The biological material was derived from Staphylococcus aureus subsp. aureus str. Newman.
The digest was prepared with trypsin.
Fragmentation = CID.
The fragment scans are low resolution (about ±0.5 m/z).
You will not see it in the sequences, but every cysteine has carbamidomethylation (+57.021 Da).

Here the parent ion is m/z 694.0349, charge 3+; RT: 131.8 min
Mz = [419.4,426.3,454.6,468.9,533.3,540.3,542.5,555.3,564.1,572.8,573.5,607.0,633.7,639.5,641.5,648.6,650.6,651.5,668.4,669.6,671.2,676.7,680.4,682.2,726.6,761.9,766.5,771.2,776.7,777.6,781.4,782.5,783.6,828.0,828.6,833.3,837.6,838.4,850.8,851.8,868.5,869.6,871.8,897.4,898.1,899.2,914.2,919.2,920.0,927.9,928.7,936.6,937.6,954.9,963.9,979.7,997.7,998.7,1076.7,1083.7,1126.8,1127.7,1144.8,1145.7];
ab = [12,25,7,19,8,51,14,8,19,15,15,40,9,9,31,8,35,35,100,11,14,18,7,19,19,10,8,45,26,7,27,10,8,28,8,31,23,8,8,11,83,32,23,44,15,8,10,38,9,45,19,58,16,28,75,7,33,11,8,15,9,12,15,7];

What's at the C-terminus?
Lysine (K).

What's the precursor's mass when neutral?
It is 2079.083 Da, since (m/z − 1.00728) × 3 gives that value.

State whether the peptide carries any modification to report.
Yes. The peptide carries the following: a heavy SILAC label on K1 and a heavy SILAC label on K20.

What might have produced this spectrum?
K[+8.0142]EAGSAVDAVFESIQNSLAK[+8.0142] (0.99)

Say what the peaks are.
419.4 b(9)++, 426.3 y(4), 468.9 b(10)++, 533.3 b(11)-H2O++, 540.3 y(5), 542.5 b(11)++, 572.8 y(10)++, 607.0 b(12)++, 641.5 b(13)-H2O++, 650.6 b(13)++, 668.4 y(6), 669.6 y(6) iso1, 766.5 b(8), 771.2 b(15)++, 781.4 y(7), 782.5 y(7) iso1, 828.0 b(16)++, 837.6 b(9), 838.4 b(9) iso1, 868.5 y(8), 869.6 y(8) iso1, 919.2 b(18)-H2O++, 927.9 b(18)++, 936.6 b(10), 937.6 b(10) iso1, 963.9 b(19)++, 979.7 y(9)-H2O, 997.7 y(9), 998.7 y(9) iso1, 1083.7 b(11), 1144.8 y(10), 1145.7 y(10) iso1